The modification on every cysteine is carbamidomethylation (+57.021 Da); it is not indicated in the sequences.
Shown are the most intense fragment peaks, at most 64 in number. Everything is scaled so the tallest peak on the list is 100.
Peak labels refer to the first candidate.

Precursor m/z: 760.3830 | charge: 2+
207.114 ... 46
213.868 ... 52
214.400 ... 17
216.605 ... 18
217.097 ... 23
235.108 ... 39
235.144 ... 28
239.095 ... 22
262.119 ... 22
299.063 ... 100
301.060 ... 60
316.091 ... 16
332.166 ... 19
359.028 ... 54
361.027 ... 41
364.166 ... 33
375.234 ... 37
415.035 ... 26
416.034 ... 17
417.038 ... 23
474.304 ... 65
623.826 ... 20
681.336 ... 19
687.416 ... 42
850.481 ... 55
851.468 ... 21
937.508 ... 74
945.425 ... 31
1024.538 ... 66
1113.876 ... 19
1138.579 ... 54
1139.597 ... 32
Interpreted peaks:
375.234  y_2
474.304  y_3
687.416  y_5
850.481  y_6
937.508  y_7
1024.538  y_8
1138.579  y_9
235.108  b_2
217.097  b_2-H2O
364.166  b_3-H2O
207.114  a_2
262.119  FN internal
Peptide call: FSFNSSYNVVK[+72.0211]R - fairly confident
PTMs: lactylation on K11; Calculated monoisotopic mass: 1518.7467 Da; Explained intensity: 47%; Source protein: Swi5-dependent recombination DNA repair protein 1 homolog (SFR1, Q86XK3); Location: 60-71; Species: Homo sapiens; Measured neutral mass: 1518.751 Da; Order not shown by the fragments: F1-S2, N8-V9, K11-R12

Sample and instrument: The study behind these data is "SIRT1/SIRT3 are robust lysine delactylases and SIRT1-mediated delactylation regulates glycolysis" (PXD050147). The sample is from Homo sapiens. Sample details: strain: HepG2; material: cells; health: hepatoblastoma; genotype: SIRT1 knockout; extract: lysine lactylation peptide enrichment (pan anti-Kla). Proteins were subjected to digestion with trypsin. These are HCD spectra acquired on Q Exactive HF.